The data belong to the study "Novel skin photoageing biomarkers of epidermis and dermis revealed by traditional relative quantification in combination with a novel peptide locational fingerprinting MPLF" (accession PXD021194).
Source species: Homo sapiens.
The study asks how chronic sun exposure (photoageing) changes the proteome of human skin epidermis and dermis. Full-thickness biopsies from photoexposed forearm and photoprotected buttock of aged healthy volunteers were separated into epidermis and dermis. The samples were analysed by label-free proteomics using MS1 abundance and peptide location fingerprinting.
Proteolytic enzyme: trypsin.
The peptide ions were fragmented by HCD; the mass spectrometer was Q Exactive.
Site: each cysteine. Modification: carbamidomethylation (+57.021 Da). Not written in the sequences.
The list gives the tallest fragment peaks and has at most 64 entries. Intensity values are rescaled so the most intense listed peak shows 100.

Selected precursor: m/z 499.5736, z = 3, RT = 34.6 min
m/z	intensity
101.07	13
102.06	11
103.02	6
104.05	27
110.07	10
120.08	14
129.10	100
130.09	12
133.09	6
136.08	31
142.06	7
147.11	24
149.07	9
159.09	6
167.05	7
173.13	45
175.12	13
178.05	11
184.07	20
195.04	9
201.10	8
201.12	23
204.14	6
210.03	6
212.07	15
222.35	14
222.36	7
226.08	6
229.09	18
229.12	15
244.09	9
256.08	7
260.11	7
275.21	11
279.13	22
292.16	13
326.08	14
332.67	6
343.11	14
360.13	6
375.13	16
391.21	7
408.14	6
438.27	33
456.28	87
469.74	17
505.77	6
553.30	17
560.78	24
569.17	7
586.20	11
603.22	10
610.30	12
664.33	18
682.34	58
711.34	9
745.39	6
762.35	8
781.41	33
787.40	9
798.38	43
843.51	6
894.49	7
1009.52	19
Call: NNMQDLVEDYKK
Reliability: confident
Modified residues: none | Chemical formula: C63H101N17O23S | Monoisotopic mass: 1495.6977 Da | Explained intensity: 52% | Cleavages seen: 10 of 11 | Protein's organism: Homo sapiens | Cleavage: one end was not made by the enzyme
Peaks accounted for: 101.07 is imm Q; 102.06 is imm E; 104.05 is imm M; 129.10 is y1-H2O; 130.09 is y1-NH3; 136.08 is imm Y; 147.11 is y1; 201.10 is a2; 212.07 is b2-NH3; 229.09 is b2; 275.21 is y2; 332.67 is y5-H2O^2+; 343.11 is b3-NH3; 360.13 is b3; 375.13 is int. MQD; 391.21 is y6^2+; 408.14 is int. EDY; 438.27 is y3; 553.30 is y4; 560.78 is y9-NH3^2+; 586.20 is b5-NH3; 603.22 is b5; 664.33 is y5-H2O; 682.34 is y5; 781.41 is y6; 894.49 is y7; 1009.52 is y8